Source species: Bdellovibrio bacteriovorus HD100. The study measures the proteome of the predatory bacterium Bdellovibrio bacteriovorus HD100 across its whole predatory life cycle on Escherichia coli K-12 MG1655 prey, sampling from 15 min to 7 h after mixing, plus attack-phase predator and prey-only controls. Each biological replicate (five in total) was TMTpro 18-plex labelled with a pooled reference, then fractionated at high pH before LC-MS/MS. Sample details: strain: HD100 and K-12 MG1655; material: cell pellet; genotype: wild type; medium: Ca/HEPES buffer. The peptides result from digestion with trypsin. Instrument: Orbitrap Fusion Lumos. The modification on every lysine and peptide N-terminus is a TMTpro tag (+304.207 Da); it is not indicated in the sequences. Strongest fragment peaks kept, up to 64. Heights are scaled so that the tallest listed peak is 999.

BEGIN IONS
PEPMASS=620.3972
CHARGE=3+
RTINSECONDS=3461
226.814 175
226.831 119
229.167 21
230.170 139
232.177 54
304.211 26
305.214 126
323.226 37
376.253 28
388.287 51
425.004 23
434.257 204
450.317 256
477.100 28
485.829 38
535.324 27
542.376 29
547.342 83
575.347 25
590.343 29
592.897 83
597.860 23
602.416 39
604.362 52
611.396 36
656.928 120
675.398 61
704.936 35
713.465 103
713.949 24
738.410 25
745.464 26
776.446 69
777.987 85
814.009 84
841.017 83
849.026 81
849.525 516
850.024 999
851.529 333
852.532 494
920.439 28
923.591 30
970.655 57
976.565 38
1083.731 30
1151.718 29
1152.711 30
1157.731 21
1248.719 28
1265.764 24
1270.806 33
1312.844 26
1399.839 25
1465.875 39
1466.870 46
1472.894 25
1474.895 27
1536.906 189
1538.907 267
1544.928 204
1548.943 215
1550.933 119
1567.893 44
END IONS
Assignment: ELGATLSKK
Est. probability: 50%
Lower-ranked matches: EIGATLSKK (confidence 50%)
What each peak is for the leading candidate:
ion	m/z
intact tag	305.21
b(1)	434.26
y(3)(2+)	485.83
y(4)(2+)	542.38
b(2)	547.34
y(5)(2+)	592.90
b(3)	604.36
y(7)(2+)	656.93
b(4)	675.40
b(8)(2+)	704.94
y(8)(2+)	713.47
b(5)	776.45
y(3)	970.66
b(7)	976.57
y(4)	1083.73
y(7)	1312.84